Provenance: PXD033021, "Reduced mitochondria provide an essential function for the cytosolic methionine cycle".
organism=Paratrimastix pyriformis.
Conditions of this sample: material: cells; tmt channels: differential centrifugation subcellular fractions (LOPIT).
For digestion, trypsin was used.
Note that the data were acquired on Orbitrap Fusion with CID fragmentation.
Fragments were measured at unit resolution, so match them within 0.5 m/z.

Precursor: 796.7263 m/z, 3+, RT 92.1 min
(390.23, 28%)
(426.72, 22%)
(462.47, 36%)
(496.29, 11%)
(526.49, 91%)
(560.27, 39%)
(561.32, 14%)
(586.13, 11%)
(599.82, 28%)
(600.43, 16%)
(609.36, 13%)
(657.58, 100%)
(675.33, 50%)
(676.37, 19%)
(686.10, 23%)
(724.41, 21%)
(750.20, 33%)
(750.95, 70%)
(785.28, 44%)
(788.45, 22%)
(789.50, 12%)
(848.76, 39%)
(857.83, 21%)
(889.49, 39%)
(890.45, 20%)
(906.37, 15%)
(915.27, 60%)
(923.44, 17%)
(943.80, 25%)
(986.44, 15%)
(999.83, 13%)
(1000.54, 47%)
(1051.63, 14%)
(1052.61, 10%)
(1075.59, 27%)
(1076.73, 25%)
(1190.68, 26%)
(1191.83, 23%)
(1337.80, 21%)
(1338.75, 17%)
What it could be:
1. (tmt)-EHIDQAQFDGETLDGLSQR (secure)
Mods: a TMT 6/10/11-plex tag on the N-terminus; Elemental formula: C98[13C]4H159N28[15N]O37; Error: +0.6 ppm; Backbone bonds with an ion: 15 of 18; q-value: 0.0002; Source protein: Histidine phosphatase family protein (PAPYR_4111, A0ABQ8UPT9); Protein positions: 139-157; Observed mass: 2387.157 Da; Order not shown by the fragments: E1-H2, S17-R19
Peak labels: 390.23 (y3), 560.27 (y5), 675.33 (y6), 788.45 (y7), 889.49 (y8), 1075.59 (y10), 1190.68 (y11), 1337.80 (y12), 496.29 (b2), 609.36 (b3), 724.41 (b4), 426.72 (b5++), 923.44 (b6), 462.47 (b6++), 1051.63 (b7), 526.49 (b7++), 599.82 (b8++), 657.58 (b9++), 686.10 (b10++), 750.20 (b11++), 857.83 (b13++), 915.27 (b14++), 943.80 (b15++), 999.83 (b16++), 561.32 (y5 M+1), 676.37 (y6 M+1), 789.50 (y7 M+1), 1052.61 (b7 M+1), 1191.83 (y11 M+1), 1338.75 (y12 M+1)